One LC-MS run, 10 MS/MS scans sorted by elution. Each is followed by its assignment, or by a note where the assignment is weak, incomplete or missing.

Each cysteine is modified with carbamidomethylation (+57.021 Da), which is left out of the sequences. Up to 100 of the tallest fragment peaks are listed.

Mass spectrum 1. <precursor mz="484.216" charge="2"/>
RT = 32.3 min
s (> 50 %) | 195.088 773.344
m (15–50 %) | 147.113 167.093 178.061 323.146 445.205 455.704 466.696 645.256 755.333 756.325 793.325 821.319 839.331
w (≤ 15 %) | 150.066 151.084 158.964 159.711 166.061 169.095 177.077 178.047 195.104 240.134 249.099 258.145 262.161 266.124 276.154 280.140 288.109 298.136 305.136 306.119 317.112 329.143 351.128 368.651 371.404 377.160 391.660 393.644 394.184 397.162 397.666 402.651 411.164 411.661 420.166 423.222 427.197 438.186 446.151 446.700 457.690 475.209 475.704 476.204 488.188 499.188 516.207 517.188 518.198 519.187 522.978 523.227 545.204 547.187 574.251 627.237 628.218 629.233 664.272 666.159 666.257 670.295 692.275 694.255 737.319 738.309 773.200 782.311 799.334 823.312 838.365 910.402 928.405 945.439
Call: GHQAEFEK + a sodium ion in place of a proton (+21.982 Da) (site open)
Certainty: fairly high, 90%
Annotation:
* 195.088 = b2
* 773.344 = y6
* 167.093 = a2
* 756.325 = y6-NH3
* 455.704 = y7++
* 793.325 = a7
* 755.333 = y6-H2O
* 147.113 = y1
* 821.319 = b7
* 323.146 = b3
* 692.275 = b6
* 476.204 = parent-NH3++ isotope
* 545.204 = b5
* 475.704 = parent-NH3++
* 258.145 = y2-H2O
* 475.209 = parent-H2O++
* 402.651 = b7-NH3++
* 394.184 = b4
* 305.136 = b3-H2O
* 411.164 = b7++
* 177.077 = b2-H2O
* 351.128 = internal QAE(+21.98)
* 276.154 = y2
* 306.119 = b3-NH3
* 423.222 = y3
* 574.251 = y4
* 446.700 = y7-H2O++
* 266.124 = internal HQ
* 910.402 = y7
* 377.160 = b4-NH3
* 488.188 = internal HQAE(+21.98)

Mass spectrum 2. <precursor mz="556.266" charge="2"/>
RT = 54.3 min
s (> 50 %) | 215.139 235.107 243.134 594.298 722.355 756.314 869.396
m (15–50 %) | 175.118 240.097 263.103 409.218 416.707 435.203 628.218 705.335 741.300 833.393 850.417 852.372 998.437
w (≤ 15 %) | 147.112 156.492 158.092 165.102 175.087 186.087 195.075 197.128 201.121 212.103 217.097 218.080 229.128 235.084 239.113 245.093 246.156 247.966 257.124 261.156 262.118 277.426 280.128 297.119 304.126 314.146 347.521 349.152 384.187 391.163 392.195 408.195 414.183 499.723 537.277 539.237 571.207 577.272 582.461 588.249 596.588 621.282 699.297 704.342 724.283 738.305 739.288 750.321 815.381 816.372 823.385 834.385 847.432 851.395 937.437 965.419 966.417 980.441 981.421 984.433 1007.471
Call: LEIGGEETNK with a sodium ion in place of a proton (+21.982 Da) (unlocalised)
Certainty: fairly high, 90%
Annotation:
* 869.396 = y8
* 215.139 = a2
* 243.134 = b2
* 756.314 = y7
* 998.437 = y9
* 852.372 = y8-NH3
* 435.203 = y8++
* 851.395 = y8-H2O
* 739.288 = y7-NH3
* 966.417 = b9 isotope
* 147.112 = y1
* 965.419 = b9
* 738.305 = y7-H2O
* 699.297 = y6
* 750.321 = b7
* 981.421 = y9-NH3
* 499.723 = y9++
* 980.441 = y9-H2O
* 261.156 = y2
* 621.282 = b6

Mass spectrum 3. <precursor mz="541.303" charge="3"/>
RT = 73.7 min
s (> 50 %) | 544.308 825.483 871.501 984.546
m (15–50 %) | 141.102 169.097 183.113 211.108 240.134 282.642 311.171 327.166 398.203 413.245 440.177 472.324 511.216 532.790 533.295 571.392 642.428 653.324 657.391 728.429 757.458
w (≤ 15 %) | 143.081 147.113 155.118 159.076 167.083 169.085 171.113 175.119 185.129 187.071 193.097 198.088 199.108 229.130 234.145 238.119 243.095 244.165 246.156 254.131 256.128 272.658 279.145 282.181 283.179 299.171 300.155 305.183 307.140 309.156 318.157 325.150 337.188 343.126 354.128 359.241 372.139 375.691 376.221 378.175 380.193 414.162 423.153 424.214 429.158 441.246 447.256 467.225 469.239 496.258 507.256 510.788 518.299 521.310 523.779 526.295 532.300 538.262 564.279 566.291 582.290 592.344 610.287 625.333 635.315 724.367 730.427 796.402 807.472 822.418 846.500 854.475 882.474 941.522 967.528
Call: AAPASAPTGAPALPAAASK via the M+2 peak
Certainty: fairly high, 90%
Share of listed intensity explained: 36%; Residues whose order the peaks leave open: T8-G9
Annotation:
* 544.308 = y6
* 825.483 = y9
* 413.245 = y9++
* 327.166 = internal APAS
* 657.391 = y7
* 240.134 = b3
* 728.429 = y8
* 398.203 = b5
* 311.171 = b4
* 282.181 = internal PAL
* 238.119 = internal PAS-H2O
* 256.128 = internal PAS
* 272.658 = y6++
* 447.256 = y5
* 724.367 = b9
* 380.193 = b5-H2O
* 234.145 = y2
* 147.113 = y1
* 305.183 = y3
* 143.081 = b2
* 376.221 = y4
* 469.239 = b6
* 521.310 = internal PALPAA
* 441.246 = a6
* 526.295 = y6-H2O
* 566.291 = b7
* 807.472 = y9-H2O

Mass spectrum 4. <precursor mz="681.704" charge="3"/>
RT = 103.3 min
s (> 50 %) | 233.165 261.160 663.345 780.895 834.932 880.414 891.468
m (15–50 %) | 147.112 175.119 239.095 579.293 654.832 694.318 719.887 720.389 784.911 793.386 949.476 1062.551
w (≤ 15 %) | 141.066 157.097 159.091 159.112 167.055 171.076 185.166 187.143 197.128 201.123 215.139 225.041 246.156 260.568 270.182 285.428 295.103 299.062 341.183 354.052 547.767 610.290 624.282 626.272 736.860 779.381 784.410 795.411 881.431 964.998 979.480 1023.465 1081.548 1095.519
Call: LFLTEIPPRETIQEEAR via the M+1 peak
Certainty: high, 99%
Share of listed intensity explained: 49%; Residues whose order the peaks leave open: L1-F2, P7-E15
Annotation:
* 663.345 = y11++
* 891.468 = y15++
* 233.165 = a2
* 834.932 = y14++
* 261.160 = b2
* 720.389 = y12++ isotope
* 719.887 = y12++
* 654.832 = y11-NH3++
* 175.119 = y1
* 784.911 = y13++ isotope
* 246.156 = y2
* 784.410 = y13++
* 215.139 = internal LT
* 197.128 = internal LT-H2O
* 187.143 = internal LT-CO

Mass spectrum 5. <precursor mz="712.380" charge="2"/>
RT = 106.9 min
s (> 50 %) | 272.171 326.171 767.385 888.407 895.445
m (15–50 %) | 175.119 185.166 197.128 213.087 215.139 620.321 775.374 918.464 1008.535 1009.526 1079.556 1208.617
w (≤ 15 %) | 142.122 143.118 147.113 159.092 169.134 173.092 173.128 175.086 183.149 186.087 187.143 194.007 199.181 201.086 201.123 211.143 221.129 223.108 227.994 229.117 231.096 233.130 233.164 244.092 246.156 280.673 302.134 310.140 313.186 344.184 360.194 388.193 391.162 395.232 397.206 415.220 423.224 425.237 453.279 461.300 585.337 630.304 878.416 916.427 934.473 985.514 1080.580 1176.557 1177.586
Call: LTEALQFCTLAR via the M+1 peak
Certainty: fairly high, 90%
Share of listed intensity explained: 48%; Residues whose order the peaks leave open: L1-T2, C8-L10
Annotation:
* 895.445 = y7
* 767.385 = y6
* 326.171 = b3-H2O
* 1008.535 = y8
* 1079.556 = y9
* 1208.617 = y10
* 175.119 = y1
* 197.128 = b2-H2O
* 620.321 = y5
* 215.139 = b2
* 213.087 = internal TE-H2O
* 397.206 = b4-H2O
* 187.143 = a2
* 415.220 = b4
* 1177.586 = b10
* 878.416 = y7-NH3
* 302.134 = internal TEA
* 344.184 = b3
* 201.086 = internal EA
* 313.186 = internal ALQ
* 246.156 = y2
* 231.096 = internal TE
* 173.092 = internal EA-CO

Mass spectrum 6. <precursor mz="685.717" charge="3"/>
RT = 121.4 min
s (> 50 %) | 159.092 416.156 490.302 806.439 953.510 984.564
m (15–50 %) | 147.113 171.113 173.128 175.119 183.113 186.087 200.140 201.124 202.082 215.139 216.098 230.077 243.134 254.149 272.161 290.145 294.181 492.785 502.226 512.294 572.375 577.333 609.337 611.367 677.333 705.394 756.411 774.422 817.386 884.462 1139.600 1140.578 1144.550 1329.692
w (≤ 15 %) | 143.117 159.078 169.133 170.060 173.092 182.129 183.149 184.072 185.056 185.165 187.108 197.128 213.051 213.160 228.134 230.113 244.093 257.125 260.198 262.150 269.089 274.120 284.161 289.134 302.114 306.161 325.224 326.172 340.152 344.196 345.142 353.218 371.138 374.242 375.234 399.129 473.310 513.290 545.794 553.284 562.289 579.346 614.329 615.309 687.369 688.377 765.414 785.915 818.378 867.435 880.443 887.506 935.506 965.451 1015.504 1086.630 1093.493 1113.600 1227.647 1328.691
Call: VATVLELTNEPIYVHLSR via the M+1 peak
Certainty: high, 99%
Share of listed intensity explained: 24%; Residues whose order the peaks leave open: V1-A2, V4-L5, E6-L7
Annotation:
* 984.564 = y8
* 774.422 = y6
* 512.294 = y4
* 254.149 = b3-H2O
* 756.411 = y6-H2O
* 171.113 = b2
* 492.785 = y8++
* 272.161 = b3
* 175.119 = y1
* 611.367 = y5
* 1329.692 = y11 isotope
* 1227.647 = y10
* 1328.691 = y11
* 1113.600 = y9
* 375.234 = y3
* 143.117 = a2
* 887.506 = y7
* 345.142 = internal TNE
* 353.218 = b4-H2O
* 262.150 = y2
* 785.915 = y13++
* 614.329 = y10++

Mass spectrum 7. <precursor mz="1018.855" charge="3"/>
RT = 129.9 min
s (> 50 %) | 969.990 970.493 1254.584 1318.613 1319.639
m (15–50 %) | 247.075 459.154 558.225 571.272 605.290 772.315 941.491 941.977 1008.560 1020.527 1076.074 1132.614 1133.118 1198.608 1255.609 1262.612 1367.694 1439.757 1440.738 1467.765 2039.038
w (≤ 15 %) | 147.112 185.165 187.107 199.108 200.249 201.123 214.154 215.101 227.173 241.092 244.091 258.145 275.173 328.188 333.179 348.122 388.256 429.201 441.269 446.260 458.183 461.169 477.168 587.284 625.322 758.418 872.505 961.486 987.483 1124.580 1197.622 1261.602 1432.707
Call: ETMDVDVLIVGGGSAGLSCALHLQNQIQK via the M+1 peak
Certainty: fairly high, 90%
Share of listed intensity explained: 41%; Residues whose order the peaks leave open: E1-D4, V5-V7, I9-V10, G12-L17, S18-L21, H22-L23, Q24-Q26
Annotation:
* 970.493 = y19++ isotope
* 969.990 = y19++
* 1076.074 = y21++
* 1133.118 = y22++ isotope
* 941.491 = y18++
* 772.315 = b7-H2O
* 1132.614 = y22++
* 1439.757 = y12
* 558.225 = b5-H2O
* 1008.560 = y8
* 459.154 = b4-H2O
* 388.256 = y3
* 328.188 = internal DVL
* 477.168 = b4
* 147.112 = y1
* 429.201 = internal DVDV
* 461.169 = internal MDVD
* 348.122 = internal TMD
* 258.145 = y2-NH3
* 961.486 = y19-NH3++
* 441.269 = internal DVLI
* 758.418 = y6
* 275.173 = y2

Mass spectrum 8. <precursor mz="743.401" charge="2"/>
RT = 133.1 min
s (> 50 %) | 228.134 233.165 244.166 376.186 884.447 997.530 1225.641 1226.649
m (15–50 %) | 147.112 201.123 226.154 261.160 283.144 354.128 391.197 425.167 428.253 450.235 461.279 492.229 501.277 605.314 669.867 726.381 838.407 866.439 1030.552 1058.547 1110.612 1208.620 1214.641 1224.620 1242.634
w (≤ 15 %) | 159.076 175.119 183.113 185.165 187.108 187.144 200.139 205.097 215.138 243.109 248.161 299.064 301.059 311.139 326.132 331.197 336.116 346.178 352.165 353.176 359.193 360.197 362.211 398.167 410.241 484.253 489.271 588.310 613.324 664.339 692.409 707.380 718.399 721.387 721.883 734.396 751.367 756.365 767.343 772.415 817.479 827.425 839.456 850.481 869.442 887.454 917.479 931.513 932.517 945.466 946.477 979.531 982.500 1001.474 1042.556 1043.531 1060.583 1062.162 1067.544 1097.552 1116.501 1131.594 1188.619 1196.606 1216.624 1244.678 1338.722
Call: no reliable match

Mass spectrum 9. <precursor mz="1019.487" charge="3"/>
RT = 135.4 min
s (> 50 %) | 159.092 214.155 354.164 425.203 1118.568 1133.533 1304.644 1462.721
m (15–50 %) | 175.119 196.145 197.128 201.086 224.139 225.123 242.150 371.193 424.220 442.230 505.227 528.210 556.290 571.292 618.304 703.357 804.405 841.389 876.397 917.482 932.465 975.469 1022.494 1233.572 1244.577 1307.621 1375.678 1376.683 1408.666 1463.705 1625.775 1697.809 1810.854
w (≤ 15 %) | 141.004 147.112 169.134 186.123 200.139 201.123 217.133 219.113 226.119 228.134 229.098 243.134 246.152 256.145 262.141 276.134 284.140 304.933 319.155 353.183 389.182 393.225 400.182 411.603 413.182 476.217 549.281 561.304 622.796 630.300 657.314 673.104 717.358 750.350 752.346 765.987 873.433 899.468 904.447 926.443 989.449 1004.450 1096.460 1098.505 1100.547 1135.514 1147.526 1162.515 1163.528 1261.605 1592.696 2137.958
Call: QIEAFPWEDKNAYSAWVSQTFYFAR via the M+2 peak
Certainty: high, 99%
Share of listed intensity explained: 60%; Residues whose order the peaks leave open: P6-K10, N11-A12, V17-S18
Annotation:
* 1118.568 = y9
* 1304.644 = y10
* 214.155 = a2
* 425.203 = b4-NH3
* 1462.721 = y12
* 354.164 = b3-NH3
* 159.092 = imm W
* 1463.705 = y24++
* 1376.683 = y11 isotope
* 571.292 = b5-H2O
* 804.405 = y6
* 1625.775 = y13
* 1233.572 = y20++
* 703.357 = y5
* 424.220 = b4-H2O
* 175.119 = y1
* 932.465 = y7
* 1375.678 = y11
* 528.210 = internal PWED
* 556.290 = y4
* 442.230 = b4
* 1810.854 = y15
* 371.193 = b3
* 242.150 = b2
* 201.086 = internal EA
* 224.139 = b2-H2O
* 225.123 = b2-NH3
* 393.225 = y3
* 413.182 = internal PWE
* 1100.547 = y9-H2O
* 353.183 = b3-H2O
* 284.140 = internal PW
* 256.145 = internal PW-CO
* 243.134 = internal IE
* 622.796 = b10++
* 219.113 = internal AF
* 246.152 = y2

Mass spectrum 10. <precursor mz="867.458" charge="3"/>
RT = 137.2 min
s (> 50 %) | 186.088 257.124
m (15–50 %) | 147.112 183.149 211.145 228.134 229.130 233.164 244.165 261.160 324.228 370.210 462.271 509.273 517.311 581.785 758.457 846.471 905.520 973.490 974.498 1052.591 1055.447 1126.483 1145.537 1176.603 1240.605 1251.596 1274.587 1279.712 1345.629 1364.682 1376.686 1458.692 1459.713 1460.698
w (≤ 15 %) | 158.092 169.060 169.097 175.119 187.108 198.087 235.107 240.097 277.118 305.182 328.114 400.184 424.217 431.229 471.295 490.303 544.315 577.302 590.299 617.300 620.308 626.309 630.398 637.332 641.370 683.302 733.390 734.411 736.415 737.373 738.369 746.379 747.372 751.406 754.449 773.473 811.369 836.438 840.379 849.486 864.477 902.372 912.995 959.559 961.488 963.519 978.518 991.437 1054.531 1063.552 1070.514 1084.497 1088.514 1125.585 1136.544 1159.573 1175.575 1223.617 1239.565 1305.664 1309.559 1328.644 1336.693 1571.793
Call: NAALPILFSTLLAEGEHVFSNMPK via the M+1 peak
Certainty: fairly high, 90%
Share of listed intensity explained: 33%; Residues whose order the peaks leave open: N1-A2, P5-T10, E16-M22
Annotation:
* 257.124 = b3
* 186.088 = b2
* 229.130 = a3
* 1345.629 = y12
* 1145.537 = y10
* 244.165 = y2
* 1458.692 = y13
* 324.228 = internal LPI
* 1274.587 = y11
* 370.210 = b4
* 147.112 = y1
* 158.092 = a2
* 240.097 = b3-NH3
* 1571.793 = y14
* 1088.514 = y9
* 1070.514 = y9-H2O
* 471.295 = internal PILF
* 169.060 = b2-NH3

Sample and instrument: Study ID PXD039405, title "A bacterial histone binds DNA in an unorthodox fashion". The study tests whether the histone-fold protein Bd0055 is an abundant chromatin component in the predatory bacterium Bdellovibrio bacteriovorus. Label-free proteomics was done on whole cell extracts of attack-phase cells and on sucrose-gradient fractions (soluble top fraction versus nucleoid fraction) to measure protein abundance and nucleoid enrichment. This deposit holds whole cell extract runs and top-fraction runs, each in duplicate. Sample conditions: organism: Bdellovibrio bacteriovorus; material: cells; extract: whole cell extract; method: Q Exactive, HCD, 120 min gradient. Protein digestion was performed with trypsin. Fragmentation type: HCD.